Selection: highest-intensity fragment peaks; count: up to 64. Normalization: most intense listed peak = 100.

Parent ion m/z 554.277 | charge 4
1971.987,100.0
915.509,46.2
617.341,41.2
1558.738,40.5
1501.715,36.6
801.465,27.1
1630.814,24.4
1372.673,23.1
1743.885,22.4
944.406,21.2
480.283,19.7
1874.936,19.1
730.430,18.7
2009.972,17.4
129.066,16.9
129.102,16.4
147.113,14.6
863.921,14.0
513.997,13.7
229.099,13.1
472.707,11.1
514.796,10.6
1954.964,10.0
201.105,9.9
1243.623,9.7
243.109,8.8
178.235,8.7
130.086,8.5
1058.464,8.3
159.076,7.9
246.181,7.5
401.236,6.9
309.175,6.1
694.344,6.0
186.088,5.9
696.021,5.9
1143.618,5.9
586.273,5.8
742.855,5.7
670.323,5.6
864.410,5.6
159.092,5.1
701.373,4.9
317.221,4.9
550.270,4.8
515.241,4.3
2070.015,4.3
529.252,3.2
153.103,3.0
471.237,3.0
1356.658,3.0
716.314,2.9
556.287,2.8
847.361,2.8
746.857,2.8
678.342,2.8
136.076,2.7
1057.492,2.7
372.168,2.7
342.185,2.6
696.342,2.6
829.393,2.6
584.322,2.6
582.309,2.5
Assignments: y1 +K 147.113; y2 +V 246.181; y3 +A 317.221; y4 +Y 480.283; y5 +H 617.341; y5++ 309.175; y6 +I 730.430; y7 +A 801.465; y7++ 401.236; y8 +N 915.509; y9++ +L 514.796; y10 +D 1143.618; y12++ +DE 694.344; y14 +KD 1630.814; y15 +L 1743.885; y16 +M 1874.936; y17 +P 1971.987; y18+++ +N 696.021; b2 +GA 129.066; b3 +N 243.109; y1-H2O 129.102; y1-NH3 130.086; y13-H2O++ 742.855; y17-NH3 1954.964; internal AN 186.088; internal PM-CO 201.105; internal PM 229.099; internal PML 342.185; internal HYA 372.168; internal HYAV 471.237; immonium Y 136.076
Rank 1: GANPMLKDDEDLNAIHYAVK
Confidence in the match: 99%
Runners-up: n/a
Modifications: none
Chemical formula: C96H152N26O32S
Calculated mass: 2213.0787 Da
Cleavages seen: 16 of 19
Protein match: Uncharacterized protein LOC113500911 (LOC113500911, A0A7E5WAG9)
Position in protein: 652-671
Observed mass: 2213.079 Da

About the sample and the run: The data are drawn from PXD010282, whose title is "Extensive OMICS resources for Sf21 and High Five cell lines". Organisms in this study: Spodoptera frugiperda and Trichoplusia ni. The sample: strain: High Five; material: cells; extract: tryptic peptides, high pH reversed-phase prefractionated; method: MaxQuant Andromeda peak list, HCD FTMS. Enzymatic digestion was performed using trypsin. Multiply charged fragments may be listed at their singly charged m/z, since the data were charge-deconvoluted.